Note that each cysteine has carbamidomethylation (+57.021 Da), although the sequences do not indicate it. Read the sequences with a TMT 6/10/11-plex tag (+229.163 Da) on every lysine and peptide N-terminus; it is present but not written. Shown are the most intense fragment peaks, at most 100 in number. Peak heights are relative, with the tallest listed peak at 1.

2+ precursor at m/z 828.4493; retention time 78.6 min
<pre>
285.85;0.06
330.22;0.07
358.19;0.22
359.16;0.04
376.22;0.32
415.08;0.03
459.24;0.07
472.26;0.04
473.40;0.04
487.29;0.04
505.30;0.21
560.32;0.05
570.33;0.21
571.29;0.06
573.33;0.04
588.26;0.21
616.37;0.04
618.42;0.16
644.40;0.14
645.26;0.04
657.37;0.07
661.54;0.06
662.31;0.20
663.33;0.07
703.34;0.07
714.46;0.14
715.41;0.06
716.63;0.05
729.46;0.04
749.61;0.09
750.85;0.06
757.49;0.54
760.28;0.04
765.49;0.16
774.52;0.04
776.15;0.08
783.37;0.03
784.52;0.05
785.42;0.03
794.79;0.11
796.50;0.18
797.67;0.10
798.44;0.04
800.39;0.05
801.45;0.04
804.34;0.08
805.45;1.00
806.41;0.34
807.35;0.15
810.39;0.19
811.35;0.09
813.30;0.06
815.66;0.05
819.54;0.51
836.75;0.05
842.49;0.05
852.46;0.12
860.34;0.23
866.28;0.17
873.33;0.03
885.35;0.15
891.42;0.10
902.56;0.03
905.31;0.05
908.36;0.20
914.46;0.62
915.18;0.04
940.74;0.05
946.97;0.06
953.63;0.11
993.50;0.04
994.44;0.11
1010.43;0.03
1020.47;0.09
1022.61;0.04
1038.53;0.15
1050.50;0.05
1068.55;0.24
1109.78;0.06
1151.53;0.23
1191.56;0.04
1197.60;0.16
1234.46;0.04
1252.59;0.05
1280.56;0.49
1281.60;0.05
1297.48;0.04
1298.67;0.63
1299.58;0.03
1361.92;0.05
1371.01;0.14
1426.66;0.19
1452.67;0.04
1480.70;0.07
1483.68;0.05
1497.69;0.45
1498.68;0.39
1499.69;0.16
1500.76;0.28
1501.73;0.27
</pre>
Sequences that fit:
#1 QTES(fo)TSFLEK - strong
Mods: formylation on S4
Calculated mass: 1654.8820 Da
Species: Homo sapiens
Stretches of unproven order: none
Marked peaks: a1 (330.22); b1 (358.19); y1 (376.22); b2 (459.24); y2-H2O (487.29); y2 (505.30); a3 (560.32); b3-H2O (570.33); b3 (588.26); y3 (618.42); b4 (703.34); y4 (765.49); b5 (804.34); precursor-H2O^2 (819.54); y5 (852.46); b6-H2O (873.33); b6 (891.42); y6 (953.63); a7 (1010.43); b7-H2O (1020.47); b7 (1038.53); y7-H2O (1050.50); y7 (1068.55); b8 (1151.53); y8 (1197.60); a9 (1252.59); b9 (1280.56); y9 (1298.67); y9 M+1 (1299.58)

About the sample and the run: Taxon: Homo sapiens. Conditions of this sample: run type: fraction series; strain: Jurkat; material: cells; health: T-cell acute lymphoblastic leukemia cell line; time: 4 hours; tmt channels: vehicle (DMSO) x3, ALV1 1 µM, ALV2 1 µM; fraction: 2. Proteins were proteolysed with trypsin. MS/MS on Orbitrap Fusion Lumos, fragmentation by CID. The fragment scans are low resolution (about ±0.5 m/z).